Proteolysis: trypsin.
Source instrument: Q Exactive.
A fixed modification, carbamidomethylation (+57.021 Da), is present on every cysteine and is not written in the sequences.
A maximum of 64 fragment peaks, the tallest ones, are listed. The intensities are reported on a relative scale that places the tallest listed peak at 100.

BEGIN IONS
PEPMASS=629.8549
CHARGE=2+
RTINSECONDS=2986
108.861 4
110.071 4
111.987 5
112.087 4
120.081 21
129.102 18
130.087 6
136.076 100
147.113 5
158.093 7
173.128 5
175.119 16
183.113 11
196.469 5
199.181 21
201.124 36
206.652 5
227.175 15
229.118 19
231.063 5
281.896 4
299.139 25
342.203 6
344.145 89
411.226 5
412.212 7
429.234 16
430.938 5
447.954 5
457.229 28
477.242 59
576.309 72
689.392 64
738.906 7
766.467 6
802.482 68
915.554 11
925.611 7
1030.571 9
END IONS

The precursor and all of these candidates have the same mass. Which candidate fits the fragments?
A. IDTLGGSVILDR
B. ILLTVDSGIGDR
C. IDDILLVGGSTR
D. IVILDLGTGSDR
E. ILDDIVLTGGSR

C, that is, IDDILLVGGSTR.

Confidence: very strong
Identified fragments:
112.087  R-NH3 immonium
158.093  y1-NH3
175.119  y1
199.181  int. IL-CO
201.124  a2
227.175  int. IL
229.118  b2
231.063  int. DD
342.203  int. DIL
344.145  b3
429.234  a4
457.229  b4
477.242  y5
576.309  y6
689.392  y7
802.482  y8
915.554  y9